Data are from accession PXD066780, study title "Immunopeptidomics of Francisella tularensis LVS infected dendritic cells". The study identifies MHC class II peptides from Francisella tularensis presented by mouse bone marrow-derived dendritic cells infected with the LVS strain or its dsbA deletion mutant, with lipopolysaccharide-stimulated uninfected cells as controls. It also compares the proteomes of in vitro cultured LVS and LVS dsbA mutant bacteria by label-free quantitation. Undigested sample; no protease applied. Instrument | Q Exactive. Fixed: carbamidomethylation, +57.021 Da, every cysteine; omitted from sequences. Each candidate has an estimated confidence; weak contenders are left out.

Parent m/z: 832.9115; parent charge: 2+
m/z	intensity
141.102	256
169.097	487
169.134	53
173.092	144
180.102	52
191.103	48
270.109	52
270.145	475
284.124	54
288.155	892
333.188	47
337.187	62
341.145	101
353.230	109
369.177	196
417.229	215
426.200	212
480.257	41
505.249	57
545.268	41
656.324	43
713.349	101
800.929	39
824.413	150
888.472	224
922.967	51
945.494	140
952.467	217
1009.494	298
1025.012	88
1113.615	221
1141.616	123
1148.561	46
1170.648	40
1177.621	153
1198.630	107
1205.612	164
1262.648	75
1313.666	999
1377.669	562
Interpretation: IM[Oxidation]RPFYQGPVGDPAT
Assignment confidence: 99%
Calculated monoisotopic mass: 1663.8028 Da
Mass error: +3.4 ppm
Intensity explained: 87%
From protein: Matrix metalloproteinase-25 (Mmp25, Q3U435)
Species: Mus musculus
Precursor neutral mass: 1663.808 Da
Order not shown by the fragments: I1-R3, P4-Y6, P9-V10, A14-T15
Ion assignments: 141.102 -> internal PA-CO, 169.097 -> internal PA, 173.092 -> y2-H2O, 191.103 -> y2, 270.109 -> internal GDP, 270.145 -> y3-H2O, 284.124 -> internal DPA, 288.155 -> y3, 341.145 -> internal GDPA, 353.230 -> b3-CH4SO, 369.177 -> internal PVGD, 417.229 -> b3, 505.249 -> b8^2+, 545.268 -> b9-NH3^2+, 656.324 -> y7, 713.349 -> y8, 824.413 -> b6, 888.472 -> b7-CH4SO, 945.494 -> b8-CH4SO, 952.467 -> b7, 1009.494 -> b8, 1141.616 -> b10-CH4SO, 1177.621 -> a10, 1198.630 -> b11-CH4SO, 1205.612 -> b10, 1262.648 -> b11, 1313.666 -> b12-CH4SO, 1377.669 -> b12